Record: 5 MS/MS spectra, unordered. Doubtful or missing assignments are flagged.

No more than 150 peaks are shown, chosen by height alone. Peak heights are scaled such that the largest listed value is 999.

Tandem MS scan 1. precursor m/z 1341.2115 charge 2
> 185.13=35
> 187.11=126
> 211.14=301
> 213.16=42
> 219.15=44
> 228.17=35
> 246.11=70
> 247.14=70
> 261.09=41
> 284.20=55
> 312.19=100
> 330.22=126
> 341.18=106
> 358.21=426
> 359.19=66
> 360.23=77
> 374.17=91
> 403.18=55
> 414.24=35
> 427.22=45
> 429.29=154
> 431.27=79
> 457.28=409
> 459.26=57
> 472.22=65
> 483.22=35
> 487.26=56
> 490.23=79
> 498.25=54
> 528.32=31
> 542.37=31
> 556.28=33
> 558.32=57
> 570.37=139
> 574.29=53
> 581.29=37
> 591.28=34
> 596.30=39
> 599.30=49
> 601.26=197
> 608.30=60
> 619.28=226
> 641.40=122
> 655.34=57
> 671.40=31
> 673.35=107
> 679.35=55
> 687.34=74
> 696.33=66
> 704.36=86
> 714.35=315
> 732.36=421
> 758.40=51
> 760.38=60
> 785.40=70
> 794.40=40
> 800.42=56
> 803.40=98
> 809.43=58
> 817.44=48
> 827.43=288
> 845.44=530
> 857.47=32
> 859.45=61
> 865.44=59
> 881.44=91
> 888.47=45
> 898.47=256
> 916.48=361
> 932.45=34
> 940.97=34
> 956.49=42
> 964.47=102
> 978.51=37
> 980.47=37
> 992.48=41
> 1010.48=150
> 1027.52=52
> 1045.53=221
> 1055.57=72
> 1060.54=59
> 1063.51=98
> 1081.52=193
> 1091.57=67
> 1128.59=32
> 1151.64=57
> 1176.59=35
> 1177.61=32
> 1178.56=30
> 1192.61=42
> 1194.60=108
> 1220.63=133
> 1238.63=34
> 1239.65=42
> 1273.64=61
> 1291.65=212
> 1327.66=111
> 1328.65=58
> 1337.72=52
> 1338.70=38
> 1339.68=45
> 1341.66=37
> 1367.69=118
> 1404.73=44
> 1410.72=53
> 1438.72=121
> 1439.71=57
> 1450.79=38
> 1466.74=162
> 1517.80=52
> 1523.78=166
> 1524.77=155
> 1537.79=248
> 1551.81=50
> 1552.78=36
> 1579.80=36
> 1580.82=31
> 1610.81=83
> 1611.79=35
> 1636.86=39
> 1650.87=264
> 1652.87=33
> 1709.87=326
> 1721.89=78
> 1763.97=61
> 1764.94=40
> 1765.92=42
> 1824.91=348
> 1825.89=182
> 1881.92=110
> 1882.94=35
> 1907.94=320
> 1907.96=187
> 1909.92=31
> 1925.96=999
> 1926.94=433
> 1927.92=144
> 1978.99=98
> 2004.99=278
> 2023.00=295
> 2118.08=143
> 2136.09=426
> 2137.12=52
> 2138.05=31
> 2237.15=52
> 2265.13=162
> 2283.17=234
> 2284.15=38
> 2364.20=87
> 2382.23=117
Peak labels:
* 187.11 = y2
* 246.11 = b3
* 359.19 = b4
* 490.23 = b5
* 619.28 = b6
* 732.36 = b7
* 845.44 = b8
* 916.48 = b9
* 1045.53 = b10
* 1327.66 = b13
* 1523.78 = b15
* 1610.81 = b16
* 1709.87 = b17
* 1824.91 = b18
* 1925.96 = b19
* 2023.00 = b20
* 2136.09 = b21
* 2283.17 = b22
* 2382.23 = b23
* 341.18 = b4-18
* 472.22 = b5-18
* 601.26 = b6-18
* 714.35 = b7-18
* 827.43 = b8-18
* 898.47 = b9-18
* 1027.52 = b10-18
* 1907.94 = b19-18
* 2004.99 = b20-18
* 2118.08 = b21-18
* 2265.13 = b22-18
* 2364.20 = b23-18
* 1239.65 = b24-17^2+
* 591.28 = a6
* 185.13 = internal-LA
* 211.14 = internal-PL
* 213.16 = internal-VI
* 219.15 = internal-FV-28
* 247.14 = internal-FV
* 261.09 = internal-ME
* 284.20 = internal-VIA
* 358.21 = internal-PLF
* 360.23 = internal-LFV
* 374.17 = internal-IME
* 403.18 = internal-SVDT
* 427.22 = internal-DTPL
* 431.27 = internal-FVIA
* 457.28 = internal-PLFV
* 459.26 = internal-TPLF
* 487.26 = internal-IMEL
* 498.25 = internal-PVSVD
* 570.37 = internal-PLFVI
* 599.30 = internal-PVSVDT
* 641.40 = internal-PLFVIA
* 1524.77 = b15 iso1
* 2284.15 = b22 iso1
Candidate: SGTIMELLAED(-18.01)GKPVSVDTPLFVIAP
Reliability: moderate

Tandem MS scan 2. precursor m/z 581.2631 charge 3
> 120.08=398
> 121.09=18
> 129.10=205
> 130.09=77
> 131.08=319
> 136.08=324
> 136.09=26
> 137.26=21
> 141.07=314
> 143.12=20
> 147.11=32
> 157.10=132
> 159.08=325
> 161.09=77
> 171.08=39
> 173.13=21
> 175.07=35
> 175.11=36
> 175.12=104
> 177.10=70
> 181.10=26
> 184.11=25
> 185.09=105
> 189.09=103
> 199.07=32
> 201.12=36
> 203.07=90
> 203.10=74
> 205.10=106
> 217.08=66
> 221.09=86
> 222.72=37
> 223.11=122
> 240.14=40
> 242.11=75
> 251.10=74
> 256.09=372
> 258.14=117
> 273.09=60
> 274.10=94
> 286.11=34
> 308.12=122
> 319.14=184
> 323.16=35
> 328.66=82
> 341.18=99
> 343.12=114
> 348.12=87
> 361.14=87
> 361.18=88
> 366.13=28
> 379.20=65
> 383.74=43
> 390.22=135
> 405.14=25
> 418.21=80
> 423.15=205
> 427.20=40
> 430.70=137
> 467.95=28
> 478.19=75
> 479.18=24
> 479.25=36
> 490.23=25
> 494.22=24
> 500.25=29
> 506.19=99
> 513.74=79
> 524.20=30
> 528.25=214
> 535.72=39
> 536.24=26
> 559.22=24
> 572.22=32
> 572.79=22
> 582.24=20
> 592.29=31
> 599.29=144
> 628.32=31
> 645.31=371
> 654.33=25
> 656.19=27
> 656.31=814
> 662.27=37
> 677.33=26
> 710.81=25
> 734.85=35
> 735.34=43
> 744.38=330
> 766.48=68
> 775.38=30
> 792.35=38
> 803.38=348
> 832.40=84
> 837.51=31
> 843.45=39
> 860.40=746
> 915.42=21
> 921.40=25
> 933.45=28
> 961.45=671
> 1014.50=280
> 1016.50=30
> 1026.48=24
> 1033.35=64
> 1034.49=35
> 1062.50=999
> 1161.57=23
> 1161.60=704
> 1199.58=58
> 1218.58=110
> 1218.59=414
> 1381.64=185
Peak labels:
* 175.12 = y1
* 427.20 = y3
* 528.25 = y4
* 599.29 = y5
* 656.31 = y6
* 328.66 = y6^2+
* 803.38 = y7
* 860.40 = y8
* 430.70 = y8^2+
* 961.45 = y9
* 1062.50 = y10
* 1161.57 = y11
* 1218.59 = y12
* 1381.64 = y13
* 734.85 = y14^2+
* 490.23 = y14^3+
* 792.35 = y15^2+
* 159.08 = b2
* 274.10 = b3
* 361.14 = b4
* 524.20 = b5
* 205.10 = y3-18^2+
* 141.07 = b2-18
* 256.09 = b3-18
* 343.12 = b4-18
* 506.19 = b5-18
* 662.27 = b7-18
* 921.40 = b10-18
* 131.08 = a2
* 129.10 = internal-GV-28
* 157.10 = internal-GV
* 173.13 = internal-VT-28
* 175.07 = internal-DS-28
* 185.09 = internal-TT-18
* 189.09 = internal-TD-28
* 199.07 = internal-TD-18
* 201.12 = internal-VT
* 203.07 = internal-DS
* 203.10 = internal-TT
* 217.08 = internal-TD
* 221.09 = internal-YG
* 223.11 = internal-SY-28
* 240.14 = internal-GVT-18
* 251.10 = internal-SY
* 258.14 = internal-GVT
* 308.12 = internal-SYG
* 348.12 = internal-DSY-18
* 366.13 = internal-DSY
* 423.15 = internal-DSYG
* 120.08 = imm F
* 136.08 = imm Y
* 121.09 = imm F iso1
Candidate: GTDSYGVTTGFGATS(+27.99)HR
Reliability: high
PTMs: formylation on S15
Molecular formula: C73H108N22O28

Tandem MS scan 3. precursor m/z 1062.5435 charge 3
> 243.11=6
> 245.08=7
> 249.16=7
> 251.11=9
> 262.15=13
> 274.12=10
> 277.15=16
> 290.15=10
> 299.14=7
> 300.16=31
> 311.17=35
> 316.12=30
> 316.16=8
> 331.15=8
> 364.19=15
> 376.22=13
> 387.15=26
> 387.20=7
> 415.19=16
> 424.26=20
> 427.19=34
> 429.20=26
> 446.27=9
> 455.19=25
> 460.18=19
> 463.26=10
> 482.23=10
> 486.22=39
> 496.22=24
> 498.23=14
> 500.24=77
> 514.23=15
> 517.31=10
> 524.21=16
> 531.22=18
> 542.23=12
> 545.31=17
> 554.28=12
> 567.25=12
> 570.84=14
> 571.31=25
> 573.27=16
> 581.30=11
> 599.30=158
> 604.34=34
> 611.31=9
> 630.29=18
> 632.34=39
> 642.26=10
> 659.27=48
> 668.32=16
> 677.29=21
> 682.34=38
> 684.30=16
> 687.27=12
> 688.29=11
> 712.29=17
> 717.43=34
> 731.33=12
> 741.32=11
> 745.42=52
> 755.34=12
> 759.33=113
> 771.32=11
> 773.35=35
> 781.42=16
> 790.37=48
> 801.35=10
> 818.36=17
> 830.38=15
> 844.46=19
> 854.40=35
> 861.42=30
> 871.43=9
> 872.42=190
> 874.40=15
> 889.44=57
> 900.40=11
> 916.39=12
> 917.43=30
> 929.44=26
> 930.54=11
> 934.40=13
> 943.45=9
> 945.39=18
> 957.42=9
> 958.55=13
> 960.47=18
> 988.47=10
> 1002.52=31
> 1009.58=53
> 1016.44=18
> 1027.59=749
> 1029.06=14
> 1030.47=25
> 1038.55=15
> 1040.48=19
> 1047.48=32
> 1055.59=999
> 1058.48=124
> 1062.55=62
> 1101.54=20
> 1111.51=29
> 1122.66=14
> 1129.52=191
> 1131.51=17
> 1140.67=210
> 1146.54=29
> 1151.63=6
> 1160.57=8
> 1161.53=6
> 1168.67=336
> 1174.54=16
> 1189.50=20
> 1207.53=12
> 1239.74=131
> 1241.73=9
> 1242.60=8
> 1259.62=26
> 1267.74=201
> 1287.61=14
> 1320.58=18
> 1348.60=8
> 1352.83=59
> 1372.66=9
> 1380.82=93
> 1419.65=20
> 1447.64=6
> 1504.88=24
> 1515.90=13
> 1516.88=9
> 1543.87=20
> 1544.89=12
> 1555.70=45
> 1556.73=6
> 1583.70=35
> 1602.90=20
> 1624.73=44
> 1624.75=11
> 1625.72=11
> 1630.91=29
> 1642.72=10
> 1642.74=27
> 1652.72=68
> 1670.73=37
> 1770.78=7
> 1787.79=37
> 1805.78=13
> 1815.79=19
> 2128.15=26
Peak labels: nothing assigned
Candidate: unidentified

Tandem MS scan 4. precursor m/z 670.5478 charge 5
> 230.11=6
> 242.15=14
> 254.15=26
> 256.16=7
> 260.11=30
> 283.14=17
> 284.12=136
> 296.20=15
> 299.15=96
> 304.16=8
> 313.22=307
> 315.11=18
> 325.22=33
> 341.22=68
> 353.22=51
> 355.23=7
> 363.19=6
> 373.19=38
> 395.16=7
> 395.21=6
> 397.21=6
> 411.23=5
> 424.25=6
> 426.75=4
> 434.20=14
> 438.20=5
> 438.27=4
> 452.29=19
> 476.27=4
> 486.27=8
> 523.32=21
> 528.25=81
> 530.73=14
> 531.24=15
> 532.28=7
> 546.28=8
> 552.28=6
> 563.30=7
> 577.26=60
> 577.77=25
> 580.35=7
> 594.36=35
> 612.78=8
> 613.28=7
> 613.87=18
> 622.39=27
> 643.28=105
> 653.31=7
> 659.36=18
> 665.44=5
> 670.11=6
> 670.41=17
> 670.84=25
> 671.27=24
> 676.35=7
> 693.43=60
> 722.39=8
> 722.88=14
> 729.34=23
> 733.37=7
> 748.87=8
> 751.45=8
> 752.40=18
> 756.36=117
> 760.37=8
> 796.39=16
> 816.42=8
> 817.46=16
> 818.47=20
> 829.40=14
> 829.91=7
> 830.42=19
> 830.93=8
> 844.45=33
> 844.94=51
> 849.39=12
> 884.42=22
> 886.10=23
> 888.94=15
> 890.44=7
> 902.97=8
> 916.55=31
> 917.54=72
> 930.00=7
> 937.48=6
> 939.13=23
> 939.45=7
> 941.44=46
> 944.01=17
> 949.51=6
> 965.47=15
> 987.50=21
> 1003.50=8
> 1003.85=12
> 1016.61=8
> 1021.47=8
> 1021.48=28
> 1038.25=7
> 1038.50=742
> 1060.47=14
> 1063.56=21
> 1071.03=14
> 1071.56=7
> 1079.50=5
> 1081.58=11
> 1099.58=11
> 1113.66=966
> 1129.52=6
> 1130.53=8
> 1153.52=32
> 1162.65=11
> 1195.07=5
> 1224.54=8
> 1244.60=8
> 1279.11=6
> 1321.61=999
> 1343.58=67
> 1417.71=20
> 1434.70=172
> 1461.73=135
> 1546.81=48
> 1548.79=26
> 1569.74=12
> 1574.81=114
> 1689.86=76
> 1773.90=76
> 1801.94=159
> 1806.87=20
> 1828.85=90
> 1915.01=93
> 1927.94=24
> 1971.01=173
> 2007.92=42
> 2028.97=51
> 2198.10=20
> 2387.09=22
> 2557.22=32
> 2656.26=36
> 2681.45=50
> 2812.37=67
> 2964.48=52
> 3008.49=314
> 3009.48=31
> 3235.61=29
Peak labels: nothing assigned
Candidate: unassigned

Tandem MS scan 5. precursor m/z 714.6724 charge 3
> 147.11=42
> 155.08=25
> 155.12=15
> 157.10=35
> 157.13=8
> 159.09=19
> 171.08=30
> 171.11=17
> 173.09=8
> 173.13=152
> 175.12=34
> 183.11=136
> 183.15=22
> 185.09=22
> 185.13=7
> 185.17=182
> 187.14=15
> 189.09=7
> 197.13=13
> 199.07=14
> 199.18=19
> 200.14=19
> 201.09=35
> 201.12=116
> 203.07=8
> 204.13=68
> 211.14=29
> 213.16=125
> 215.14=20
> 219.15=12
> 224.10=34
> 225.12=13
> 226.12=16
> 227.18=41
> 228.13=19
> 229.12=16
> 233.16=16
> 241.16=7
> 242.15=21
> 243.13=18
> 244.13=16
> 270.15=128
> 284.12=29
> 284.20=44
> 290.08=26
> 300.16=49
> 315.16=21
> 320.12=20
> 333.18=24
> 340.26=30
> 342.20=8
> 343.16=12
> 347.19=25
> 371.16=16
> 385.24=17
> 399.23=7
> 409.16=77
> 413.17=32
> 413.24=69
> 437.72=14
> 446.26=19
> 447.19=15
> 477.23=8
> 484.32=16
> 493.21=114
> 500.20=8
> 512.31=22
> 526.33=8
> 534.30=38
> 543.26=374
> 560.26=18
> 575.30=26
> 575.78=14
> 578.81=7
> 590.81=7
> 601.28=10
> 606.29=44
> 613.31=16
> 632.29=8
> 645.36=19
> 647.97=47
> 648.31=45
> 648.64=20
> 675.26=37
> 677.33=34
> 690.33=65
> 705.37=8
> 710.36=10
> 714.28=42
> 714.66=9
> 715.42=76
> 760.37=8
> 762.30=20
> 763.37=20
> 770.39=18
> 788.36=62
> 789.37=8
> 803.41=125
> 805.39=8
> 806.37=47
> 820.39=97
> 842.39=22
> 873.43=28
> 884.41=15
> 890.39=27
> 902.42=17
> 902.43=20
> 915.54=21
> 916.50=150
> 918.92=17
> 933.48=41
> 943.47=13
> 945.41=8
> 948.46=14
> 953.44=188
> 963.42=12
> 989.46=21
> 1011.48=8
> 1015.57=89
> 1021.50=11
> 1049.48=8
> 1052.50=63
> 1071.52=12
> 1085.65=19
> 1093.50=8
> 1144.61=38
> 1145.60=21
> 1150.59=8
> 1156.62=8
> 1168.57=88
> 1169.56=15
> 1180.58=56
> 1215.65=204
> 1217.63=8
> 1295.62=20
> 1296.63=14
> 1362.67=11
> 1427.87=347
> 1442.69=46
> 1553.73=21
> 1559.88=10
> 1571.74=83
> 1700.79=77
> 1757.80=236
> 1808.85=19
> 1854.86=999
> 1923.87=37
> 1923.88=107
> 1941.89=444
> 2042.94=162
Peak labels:
* 147.11 = y1
* 204.13 = y2
* 333.18 = y3
* 493.21 = y4
* 606.29 = y5
* 677.33 = y6
* 806.37 = y7
* 953.44 = y8
* 477.23 = y8^2+
* 1052.50 = y9
* 590.81 = y10^2+
* 1295.62 = y11
* 648.31 = y11^2+
* 1442.69 = y12
* 1571.74 = y13
* 1700.79 = y14
* 1757.80 = y15
* 1854.86 = y16
* 1941.89 = y17
* 647.97 = y17^3+
* 2042.94 = y18
* 201.12 = b2
* 315.16 = y3-18
* 788.36 = y7-18
* 1553.73 = y13-18
* 842.39 = y14-17^2+
* 918.92 = y16-18^2+
* 1923.88 = y17-18
* 183.11 = b2-18
* 270.15 = b3-18
* 989.46 = b18-18^2+
* 173.13 = a2
* 155.08 = internal-PG
* 157.10 = internal-SP-28
* 157.13 = internal-AI-28
* 171.08 = internal-TS-18
* 173.09 = internal-T(+27.99)A-28
* 185.09 = internal-SP
* 185.13 = internal-AI
* 189.09 = internal-TS
* 201.09 = internal-T(+27.99)A
* 244.13 = internal-DK
* 284.12 = internal-PGE
* 290.08 = internal-C(+57.02)E
* 371.16 = internal-SPGE
* 413.17 = internal-PGEE
Candidate: VTSPGEEFDKVFT(+27.99)AIC(+57.02)EGK
Reliability: high
PTMs: formylation on T13 and carbamidomethylation on C16
Molecular formula: C94H144N22O33S

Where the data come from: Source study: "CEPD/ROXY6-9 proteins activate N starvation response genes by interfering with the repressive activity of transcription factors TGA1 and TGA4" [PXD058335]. Source organism: Arabidopsis thaliana. Roots labeled with 150 µM biotin for 1 h; streptavidin bead enrichment of biotinylated proteins, SDS-PAGE in-gel trypsin digest, C18 StageTip cleanup; nanoLC-MS/MS on Q Exactive HF, DDA top10 HCD. Peptides were produced with trypsin as the protease. These spectra were measured on Q Exactive HF. The software merged each recognised isotope cluster into one peak at charge 1.